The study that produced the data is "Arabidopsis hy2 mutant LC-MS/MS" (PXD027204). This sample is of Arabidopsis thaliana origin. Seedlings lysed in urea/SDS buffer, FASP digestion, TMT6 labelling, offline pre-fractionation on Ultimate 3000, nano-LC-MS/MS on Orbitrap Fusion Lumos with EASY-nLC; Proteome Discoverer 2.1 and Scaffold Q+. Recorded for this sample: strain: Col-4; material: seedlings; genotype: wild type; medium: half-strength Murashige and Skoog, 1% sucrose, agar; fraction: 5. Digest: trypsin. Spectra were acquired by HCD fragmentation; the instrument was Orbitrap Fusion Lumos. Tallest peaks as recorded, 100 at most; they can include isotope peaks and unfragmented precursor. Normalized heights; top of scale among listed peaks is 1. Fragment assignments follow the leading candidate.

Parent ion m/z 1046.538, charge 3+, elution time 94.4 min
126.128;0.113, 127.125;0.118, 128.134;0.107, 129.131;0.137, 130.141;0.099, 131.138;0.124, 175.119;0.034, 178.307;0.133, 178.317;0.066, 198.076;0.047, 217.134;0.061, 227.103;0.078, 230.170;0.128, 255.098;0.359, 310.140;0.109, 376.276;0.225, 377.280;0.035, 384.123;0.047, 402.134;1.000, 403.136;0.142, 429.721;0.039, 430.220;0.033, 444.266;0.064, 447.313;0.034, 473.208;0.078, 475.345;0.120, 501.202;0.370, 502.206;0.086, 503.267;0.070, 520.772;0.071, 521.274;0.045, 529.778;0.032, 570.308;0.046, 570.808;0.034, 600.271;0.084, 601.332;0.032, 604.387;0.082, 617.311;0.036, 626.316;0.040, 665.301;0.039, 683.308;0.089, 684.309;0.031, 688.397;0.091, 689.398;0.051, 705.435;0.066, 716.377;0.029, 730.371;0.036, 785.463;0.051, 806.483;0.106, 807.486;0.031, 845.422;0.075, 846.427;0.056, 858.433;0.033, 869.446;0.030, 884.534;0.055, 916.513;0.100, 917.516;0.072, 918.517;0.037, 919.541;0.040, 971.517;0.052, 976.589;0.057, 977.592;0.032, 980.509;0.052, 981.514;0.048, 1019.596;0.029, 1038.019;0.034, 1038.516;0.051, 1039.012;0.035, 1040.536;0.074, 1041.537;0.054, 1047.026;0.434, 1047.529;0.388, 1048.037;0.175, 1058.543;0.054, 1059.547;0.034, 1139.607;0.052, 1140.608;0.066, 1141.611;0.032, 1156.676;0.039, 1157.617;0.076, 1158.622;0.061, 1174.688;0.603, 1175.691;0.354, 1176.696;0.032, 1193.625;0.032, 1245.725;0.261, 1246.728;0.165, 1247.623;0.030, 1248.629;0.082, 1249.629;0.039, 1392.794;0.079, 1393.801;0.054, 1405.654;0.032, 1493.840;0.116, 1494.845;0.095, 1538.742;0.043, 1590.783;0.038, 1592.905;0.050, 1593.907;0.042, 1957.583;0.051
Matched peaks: 376.276: y1 +K[TMT6plex] | 447.313: y2 +A | 980.509: y7 | 1040.536: y17²⁺ | 1140.608: y19²⁺ +LS | 601.332: b3 +[TMT6plex]-AYH | 730.371: b4 +E | 858.433: b5 +Q | 429.721: b5²⁺ | 971.517: b6 +L | 1058.543: b7 +S | 529.778: b7²⁺ | 1157.617: b8 +V | 916.513: y7-CH4SO | 869.446: y14-NH3²⁺ | 520.772: b7-H2O²⁺ | 1139.607: b8-H2O | 570.308: b8-H2O²⁺ | 230.170: tag ion | 126.128: reporter ion | 127.125: reporter ion | 128.134: reporter ion | 129.131: reporter ion | 130.141: reporter ion | 131.138: reporter ion | 377.280: y1 13C | 430.220: b5²⁺ 13C | 521.274: b7-H2O²⁺ 13C | 570.808: b8-H2O²⁺ 13C | 917.516: y7-CH4SO 13C | 918.517: y7-CH4SO 13C2 | 981.514: y7 13C | 1059.547: b7 13C | 1158.622: b8 13C
Putative IDs:
#1 [TMT6plex]-AYHEQLSVPEITNAVFEPASM[Oxidation]MAK[TMT6plex] (50%)
#2 [TMT6plex]-AYHEQLSVPEITNAVFEPASMM[Oxidation]AK[TMT6plex] (40%)
The site of the modification is ambiguous.
Measured neutral mass: 3136.592 Da